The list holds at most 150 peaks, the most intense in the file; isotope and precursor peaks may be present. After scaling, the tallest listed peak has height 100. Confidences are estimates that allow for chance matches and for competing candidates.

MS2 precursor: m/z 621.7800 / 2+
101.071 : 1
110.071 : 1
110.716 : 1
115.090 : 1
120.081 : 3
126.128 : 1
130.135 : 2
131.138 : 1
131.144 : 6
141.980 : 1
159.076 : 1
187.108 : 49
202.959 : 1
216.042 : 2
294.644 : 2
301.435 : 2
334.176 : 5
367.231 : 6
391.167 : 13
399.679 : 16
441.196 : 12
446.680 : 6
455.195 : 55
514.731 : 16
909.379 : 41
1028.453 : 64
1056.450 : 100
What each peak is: 187.108 (y2 +PA), 334.176 (y3 +F), 367.231 (b1 +[TMT6plex]-H), 391.167 (b4++ +Y[Phospho]GN), 909.379 (b5 +Q), 455.195 (b5++), 1056.450 (b6 +F), 446.680 (b5-NH3++), 1028.453 (a6), 101.071 (immonium Q), 110.071 (immonium H), 120.081 (immonium F), 216.042 (immonium Y(ph)), 126.128 (reporter ion), 130.135 (reporter ion), 131.138 (reporter ion), 131.144 (reporter ion)
Potential peptides:
#1 [TMT6plex]-HY[Phospho]GNQFPA | almost certain, 98%
Precursor error: +1.7 ppm
Explained intensity: 88%
Backbone bonds with an ion: 4 of 7
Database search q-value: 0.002

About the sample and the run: The analysed material came from Homo sapiens. Digestion was done with trypsin. Instrument used: Q Exactive.